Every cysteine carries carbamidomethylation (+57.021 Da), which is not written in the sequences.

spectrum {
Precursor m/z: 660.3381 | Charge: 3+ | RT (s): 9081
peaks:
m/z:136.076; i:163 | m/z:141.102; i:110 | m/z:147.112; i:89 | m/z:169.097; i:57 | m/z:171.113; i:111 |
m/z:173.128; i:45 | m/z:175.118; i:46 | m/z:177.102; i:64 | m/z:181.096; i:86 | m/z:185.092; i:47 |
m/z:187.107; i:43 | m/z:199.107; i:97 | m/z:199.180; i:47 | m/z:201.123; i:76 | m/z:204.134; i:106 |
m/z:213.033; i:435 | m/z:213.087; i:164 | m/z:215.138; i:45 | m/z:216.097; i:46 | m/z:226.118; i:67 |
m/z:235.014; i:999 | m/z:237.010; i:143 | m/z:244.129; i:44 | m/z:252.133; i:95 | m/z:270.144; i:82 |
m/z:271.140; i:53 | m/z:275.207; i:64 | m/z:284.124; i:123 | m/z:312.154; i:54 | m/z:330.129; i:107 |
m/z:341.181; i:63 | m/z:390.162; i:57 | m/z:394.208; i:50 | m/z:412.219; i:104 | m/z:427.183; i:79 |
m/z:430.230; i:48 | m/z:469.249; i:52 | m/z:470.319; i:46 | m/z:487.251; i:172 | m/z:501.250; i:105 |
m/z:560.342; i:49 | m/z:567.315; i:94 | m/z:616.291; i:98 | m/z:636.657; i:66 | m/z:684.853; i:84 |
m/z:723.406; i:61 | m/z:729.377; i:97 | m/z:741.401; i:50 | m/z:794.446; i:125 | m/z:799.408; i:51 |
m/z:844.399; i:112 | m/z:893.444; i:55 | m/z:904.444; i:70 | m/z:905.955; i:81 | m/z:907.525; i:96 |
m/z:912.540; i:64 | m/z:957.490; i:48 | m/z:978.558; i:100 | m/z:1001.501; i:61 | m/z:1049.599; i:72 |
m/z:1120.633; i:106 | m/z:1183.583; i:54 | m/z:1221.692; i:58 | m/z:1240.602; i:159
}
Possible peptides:
#1 APDVDIKGPEIDIEGPEGK: 0.99
Mods: none | Elemental formula: C86H139N21O32 | Precursor mass error: +1.5 ppm | Intensity explained: 31% | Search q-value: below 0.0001 | Protein match: AHNAK nucleoprotein (ahnak, F1QZ50) | Organism: Danio rerio | Precursor neutral mass: 1977.992 Da
Marked peaks: a2 = 141.102; y1 = 147.112; b2 = 169.097; y2-NH3 = 187.107; y2 = 204.134; y5^2 = 244.129; b3 = 284.124; int(PDV) = 312.154; int(DVD) = 330.129; y4-H2O = 412.219; int(PDVD) = 427.183; y4 = 430.230; y5 = 487.251; y6 = 616.291; y18^3 = 636.657; y13^2 = 684.853; y7 = 729.377; y14^2 = 741.401; y8 = 844.399; y17^2 = 905.955; y9 = 957.490; y11 = 1183.583; y12 = 1240.602

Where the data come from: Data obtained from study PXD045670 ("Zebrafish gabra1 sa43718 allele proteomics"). The sample was taken from Danio rerio. Experimental condition: material: whole brain homogenate. Proteins were digested with trypsin. Tandem mass spectra were obtained on Q Exactive.